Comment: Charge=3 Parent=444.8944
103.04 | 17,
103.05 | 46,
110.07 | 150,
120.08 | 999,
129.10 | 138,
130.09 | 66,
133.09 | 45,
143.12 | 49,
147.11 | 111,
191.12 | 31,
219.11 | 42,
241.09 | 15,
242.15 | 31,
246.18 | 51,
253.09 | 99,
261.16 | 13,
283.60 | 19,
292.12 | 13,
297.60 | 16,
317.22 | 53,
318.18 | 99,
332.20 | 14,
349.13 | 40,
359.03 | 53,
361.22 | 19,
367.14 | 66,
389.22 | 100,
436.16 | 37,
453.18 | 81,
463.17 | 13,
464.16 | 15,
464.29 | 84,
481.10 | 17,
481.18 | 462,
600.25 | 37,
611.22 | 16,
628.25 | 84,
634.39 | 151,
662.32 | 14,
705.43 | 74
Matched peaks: 147.11 y(1) | 246.18 y(2) | 317.22 y(3) | 464.29 y(4) | 634.39 y(6) | 705.43 y(7) | 367.14 b(3) | 481.18 b(4) | 241.09 b(4)++ | 628.25 b(5) | 129.10 y(1)-H2O | 130.09 y(1)-NH3 | 349.13 b(3)-H2O | 463.17 b(4)-H2O | 464.16 b(4)-NH3 | 611.22 b(5)-NH3 | 453.18 a(4) | 600.25 a(5) | 191.12 int(FA-CO) | 219.11 int(FA) | 242.15 int(AGL) | 261.16 int(LF) | 318.18 int(GLF) | 332.20 int(LFA) | 389.22 int(FAGL) | 110.07 imm(H) | 120.08 imm(F)
Peptide: HNDNFAGLFAVK [0.98]
Modified residues: none
Molecular formula: C61H89N17O17
Calculated mass: 1331.6622 Da
Explained intensity: 87%
Neutral mass: 1331.661 Da
Order not shown by the fragments: H1-D3, G7-L8

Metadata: Sample details: organism: Anoplocephala perfoliata; material: excretory-secretory products (culture supernatant of adult worms); medium: supplemented DMEM; time: 5 h in vitro maintenance. The proteins underwent trypsin digestion. Data were collected on Q Exactive HF.